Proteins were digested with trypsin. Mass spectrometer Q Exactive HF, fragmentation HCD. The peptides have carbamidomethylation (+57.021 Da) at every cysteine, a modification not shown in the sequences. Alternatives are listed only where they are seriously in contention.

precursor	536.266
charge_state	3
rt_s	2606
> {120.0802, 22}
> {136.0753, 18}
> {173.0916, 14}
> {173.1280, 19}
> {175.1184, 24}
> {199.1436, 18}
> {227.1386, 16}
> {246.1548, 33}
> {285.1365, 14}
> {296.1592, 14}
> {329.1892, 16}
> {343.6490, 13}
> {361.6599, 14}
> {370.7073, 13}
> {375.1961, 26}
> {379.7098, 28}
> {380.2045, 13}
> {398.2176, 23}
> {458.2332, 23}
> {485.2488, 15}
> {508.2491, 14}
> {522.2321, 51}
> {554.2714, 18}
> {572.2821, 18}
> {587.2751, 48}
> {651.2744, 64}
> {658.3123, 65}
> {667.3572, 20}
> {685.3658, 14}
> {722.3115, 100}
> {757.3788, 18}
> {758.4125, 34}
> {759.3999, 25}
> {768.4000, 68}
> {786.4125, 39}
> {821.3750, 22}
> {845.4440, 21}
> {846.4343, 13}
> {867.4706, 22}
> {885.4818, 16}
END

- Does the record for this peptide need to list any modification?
  Yes, it bears oxidation on M11.

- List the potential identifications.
  FLHSSITVAEM[Oxidation]EAR
ID confidence: confident, 99%

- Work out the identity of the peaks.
  120.0802  immonium F
175.1184  y1
246.1548  y2
361.6599  y6++
375.1961  y3
380.2045  b3-H2O
398.2176  b3
458.2332  y4-CH4SO
485.2488  b4
522.2321  y4
554.2714  b5-H2O
572.2821  b5
587.2751  y5-CH4SO
651.2744  y5
658.3123  y6-CH4SO
667.3572  b6-H2O
685.3658  b6
722.3115  y6
757.3788  y7-CH4SO
758.4125  a7
768.4000  b7-H2O
786.4125  b7
821.3750  y7
867.4706  b8-H2O
885.4818  b8